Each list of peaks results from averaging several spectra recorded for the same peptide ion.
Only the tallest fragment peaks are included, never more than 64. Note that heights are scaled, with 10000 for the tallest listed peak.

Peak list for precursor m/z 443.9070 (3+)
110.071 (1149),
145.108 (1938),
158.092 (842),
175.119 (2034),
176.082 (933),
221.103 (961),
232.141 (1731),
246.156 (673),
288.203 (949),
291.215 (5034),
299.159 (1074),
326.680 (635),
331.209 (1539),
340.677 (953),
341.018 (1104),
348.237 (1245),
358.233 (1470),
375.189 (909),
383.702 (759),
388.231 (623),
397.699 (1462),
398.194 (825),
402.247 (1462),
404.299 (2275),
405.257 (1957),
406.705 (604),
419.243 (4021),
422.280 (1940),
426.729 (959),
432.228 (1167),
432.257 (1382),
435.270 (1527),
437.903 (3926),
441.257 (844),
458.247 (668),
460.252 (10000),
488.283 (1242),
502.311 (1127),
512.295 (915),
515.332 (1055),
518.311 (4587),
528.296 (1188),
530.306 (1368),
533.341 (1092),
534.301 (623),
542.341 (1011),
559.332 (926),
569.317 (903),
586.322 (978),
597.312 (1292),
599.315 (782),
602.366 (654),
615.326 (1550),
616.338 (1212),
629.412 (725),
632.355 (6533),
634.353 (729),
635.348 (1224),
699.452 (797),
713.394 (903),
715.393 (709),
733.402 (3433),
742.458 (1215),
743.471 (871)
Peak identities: 175.119 is y1, 288.203 is y2, 419.243 is y3, 518.311 is y4, 632.355 is y5, 733.402 is y6, 232.141 is b1, 331.209 is b2, 460.252 is b3, 597.312 is b4, 299.159 is b4++, 406.705 is b6++, 158.092 is y1-NH3, 615.326 is y5-NH3, 715.393 is y6-H2O, 426.729 is y7-H2O++, 340.677 is b5-H2O++, 397.699 is b6-H2O++, 398.194 is b6-NH3++, 432.257 is a3, 569.317 is a4, 437.903 is precursor-H2O+++, 458.247 is internal-NVMI, 110.071 is H immonium, 145.108 is whole tag, 616.338 is y5-NH3 M+1
Peptide: (itraq4)-SVEHTNVMIR (prob. 99%)
Monoisotopic mass: 1328.6993 Da | Intensity explained: 56% | Bond coverage: 9 of 9 | Residues the ladder does not order: none

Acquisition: The origin of the sample is Plasmodium falciparum. The data were collected using HCD fragmentation.